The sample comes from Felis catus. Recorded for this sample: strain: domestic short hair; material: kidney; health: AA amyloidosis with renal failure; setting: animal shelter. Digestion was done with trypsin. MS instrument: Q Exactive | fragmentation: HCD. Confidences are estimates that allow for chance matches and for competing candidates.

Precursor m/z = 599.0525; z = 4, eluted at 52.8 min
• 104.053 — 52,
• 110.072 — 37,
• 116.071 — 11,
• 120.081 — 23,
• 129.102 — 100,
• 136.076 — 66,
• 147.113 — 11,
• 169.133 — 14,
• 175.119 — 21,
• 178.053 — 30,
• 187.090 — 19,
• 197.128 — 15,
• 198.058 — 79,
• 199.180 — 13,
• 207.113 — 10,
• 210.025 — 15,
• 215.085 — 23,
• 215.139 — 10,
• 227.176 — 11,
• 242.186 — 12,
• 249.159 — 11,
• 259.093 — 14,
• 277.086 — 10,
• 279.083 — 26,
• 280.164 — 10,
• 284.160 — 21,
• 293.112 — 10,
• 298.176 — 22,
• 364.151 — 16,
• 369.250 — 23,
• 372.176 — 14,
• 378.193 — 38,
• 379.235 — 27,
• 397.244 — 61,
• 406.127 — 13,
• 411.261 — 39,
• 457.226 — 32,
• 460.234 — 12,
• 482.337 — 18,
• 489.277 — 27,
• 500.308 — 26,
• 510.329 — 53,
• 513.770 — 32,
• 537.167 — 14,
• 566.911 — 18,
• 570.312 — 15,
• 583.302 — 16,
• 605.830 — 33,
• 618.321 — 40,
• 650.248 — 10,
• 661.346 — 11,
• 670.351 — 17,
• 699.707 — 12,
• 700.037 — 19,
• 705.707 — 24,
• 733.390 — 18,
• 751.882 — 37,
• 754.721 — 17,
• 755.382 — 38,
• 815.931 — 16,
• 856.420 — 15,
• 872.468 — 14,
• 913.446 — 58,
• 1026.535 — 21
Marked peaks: 175.119 = y1 +R; 489.277 = y4 +SNI; 618.321 = y5 +E; 755.382 = y6 +H; 378.193 = y6^2+; 856.420 = y7 +T; 913.446 = y8 +G; 457.226 = y8^2+; 1026.535 = y9 +I; 513.770 = y9^2+; 570.312 = y10^2+ +L; 605.830 = y11^2+ +A; 670.351 = y12^2+ +E; 751.882 = y13^2+ +Y; 815.931 = y14^2+ +K; 872.468 = y15^2+ +L; 705.707 = y18^3+ +EEI; 279.083 = b2 +M[+15.9949]M; 537.167 = b4 +EE; 650.248 = b5 +I; 661.346 = y12-H2O^2+; 215.085 = b2-CH4SO; 199.180 = internal IL-CO; 227.176 = internal IL; 242.186 = internal LK; 259.093 = internal EE; 293.112 = internal YE; 364.151 = internal YEA; 372.176 = internal EEI; 104.053 = immonium M; 110.072 = immonium H; 136.076 = immonium Y
Proposed sequence: M[+15.9949]MEEILKYEALIGTHESNIR (confidence 0.65); else MM[+15.9949]EEILKYEALIGTHESNIR (confidence 0.35)
Source protein: Fibrinogen C-terminal domain-containing protein (FGG, A0ABI7YZQ5) | Organism: Felis catus | Neutral mass: 2392.181 Da